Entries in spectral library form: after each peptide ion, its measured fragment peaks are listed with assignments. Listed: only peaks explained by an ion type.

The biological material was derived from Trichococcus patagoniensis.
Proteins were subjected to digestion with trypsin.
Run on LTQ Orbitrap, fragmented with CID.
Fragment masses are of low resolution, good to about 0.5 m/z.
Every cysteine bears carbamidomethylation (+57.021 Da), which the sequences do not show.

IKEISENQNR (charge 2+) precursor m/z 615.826
371.19 , 14 "b3"
484.25 , 13 "b4"
531.20 , 11 "y4"
559.32 , 39 "y9++"
606.60 , 57 "p-H2O++"
660.22 , 7 "y5"
700.28 , 9 "b6"
747.32 , 46 "y6"
748.42 , 9 "y6 isotope"
860.34 , 55 "y7"
861.38 , 4 "y7 isotope"
971.35 , 3 "y8-H2O"
972.42 , 4 "y8-NH3"
989.38 , 100 "y8"
990.37 , 15 "y8 isotope"
Assignment confidence: 99%